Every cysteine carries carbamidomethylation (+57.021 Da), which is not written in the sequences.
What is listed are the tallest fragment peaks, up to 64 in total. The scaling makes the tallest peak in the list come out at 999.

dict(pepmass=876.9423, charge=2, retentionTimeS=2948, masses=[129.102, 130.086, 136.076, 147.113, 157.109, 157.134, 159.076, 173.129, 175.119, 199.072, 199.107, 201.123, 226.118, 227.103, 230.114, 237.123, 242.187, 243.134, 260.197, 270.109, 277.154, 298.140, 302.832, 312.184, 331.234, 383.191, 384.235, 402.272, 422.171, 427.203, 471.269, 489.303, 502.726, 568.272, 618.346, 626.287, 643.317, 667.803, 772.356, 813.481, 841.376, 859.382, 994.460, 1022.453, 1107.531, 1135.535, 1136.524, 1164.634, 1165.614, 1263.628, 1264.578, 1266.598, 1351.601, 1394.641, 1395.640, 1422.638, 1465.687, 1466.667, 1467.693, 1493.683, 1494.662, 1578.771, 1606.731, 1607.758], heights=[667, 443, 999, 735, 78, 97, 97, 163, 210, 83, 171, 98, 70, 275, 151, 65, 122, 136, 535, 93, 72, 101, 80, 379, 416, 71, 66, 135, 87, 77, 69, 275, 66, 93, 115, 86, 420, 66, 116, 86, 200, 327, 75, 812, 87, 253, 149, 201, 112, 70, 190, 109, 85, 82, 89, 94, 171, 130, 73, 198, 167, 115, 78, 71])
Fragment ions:
147.113	y1
260.197	y2
331.234	y3
402.272	y4
489.303	y5
618.346	y6
384.235	b3
471.269	b4
643.317	b6
772.356	b7
859.382	b8
1022.453	b9
1135.535	b10
568.272	b10^2
1264.578	b11
1351.601	b12
1422.638	b13
1493.683	b14
129.102	y1-H2O
130.086	y1-NH3
242.187	y2-H2O
1578.771	y15-H2O
626.287	b6-NH3
841.376	b8-H2O
502.726	b9-H2O^2
667.803	b12-NH3^2
994.460	a9
1465.687	a14
159.076	int(SA)
230.114	int(SAA)
243.134	int(LE)
277.154	int(YL)
136.076	imm Y
First choice: RQVSGDESYLESAALK (confident, 99%)
Elemental formula: C74H121N21O28
Calculated mass: 1751.8690 Da
Error: +0.6 ppm
Explained intensity: 69%
Bond coverage: 12 of 15
Organism: Proteus mirabilis
Observed mass: 1751.870 Da
Order not shown by the fragments: R1-V3, G5-D6

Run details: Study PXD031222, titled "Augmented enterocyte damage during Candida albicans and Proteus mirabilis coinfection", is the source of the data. The study covers Candida albicans and Proteus mirabilis HI4320. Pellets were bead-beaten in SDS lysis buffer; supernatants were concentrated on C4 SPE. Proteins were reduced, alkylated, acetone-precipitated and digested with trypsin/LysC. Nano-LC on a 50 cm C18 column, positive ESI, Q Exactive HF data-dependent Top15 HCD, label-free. The digesting enzyme was trypsin. For these measurements the instrument was Q Exactive HF.